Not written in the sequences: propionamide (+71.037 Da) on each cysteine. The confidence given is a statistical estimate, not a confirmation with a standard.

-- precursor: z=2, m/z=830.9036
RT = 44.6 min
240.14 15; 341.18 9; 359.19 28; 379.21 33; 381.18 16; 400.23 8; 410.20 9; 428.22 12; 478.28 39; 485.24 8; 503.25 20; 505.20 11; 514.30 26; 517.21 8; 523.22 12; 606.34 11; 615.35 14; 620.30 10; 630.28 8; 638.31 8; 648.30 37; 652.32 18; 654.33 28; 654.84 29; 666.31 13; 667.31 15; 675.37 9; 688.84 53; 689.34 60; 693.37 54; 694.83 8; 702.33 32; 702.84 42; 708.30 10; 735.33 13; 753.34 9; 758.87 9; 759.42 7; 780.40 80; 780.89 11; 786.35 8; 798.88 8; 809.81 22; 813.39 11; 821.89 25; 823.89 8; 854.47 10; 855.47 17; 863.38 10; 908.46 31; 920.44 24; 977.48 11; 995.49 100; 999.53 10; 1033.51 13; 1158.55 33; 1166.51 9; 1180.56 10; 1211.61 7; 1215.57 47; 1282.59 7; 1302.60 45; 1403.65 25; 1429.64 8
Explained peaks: 240.14 (b3-H2O), 341.18 (b4-H2O), 359.19 (b4), 379.21 (y3), 428.22 (b5-H2O), 478.28 (y4), 485.24 (b6-H2O), 503.25 (b6), 606.34 (y5), 638.31 (a7), 648.30 (b7-H2O), 666.31 (b7), 693.37 (y6), 702.33 (y13^2), 702.84 (y13^2 M+1), 735.33 (b8-H2O), 753.34 (b8), 758.87 (y14^2), 780.40 (y7), 821.89 (prec-H2O^2), 863.38 (b9-H2O), 908.46 (y8), 977.48 (y9-H2O), 995.49 (y9), 1158.55 (y10), 1166.51 (b12-NH3), 1215.57 (y11), 1282.59 (b13), 1302.60 (y12), 1403.65 (y13), 1429.64 (b14)
Possible identities:
- GSITSGYSQSSQVFGR (0.99)
Precursor error: +4.4 ppm | Share of listed intensity explained: 61% | Neutral mass: 1659.793 Da | Order taken from the database: G1-S2, G15-R16

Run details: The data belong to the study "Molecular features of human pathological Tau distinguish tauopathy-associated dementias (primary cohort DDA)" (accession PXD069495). The analysed material came from Homo sapiens. Conditions of this sample: material: cerebral cortex; clinical group: chronic traumatic encephalopathy; extract: sarkosyl-insoluble fraction. The protein sample was treated with trypsin for digestion. The experiment used timsTOF Pro as its mass spectrometer.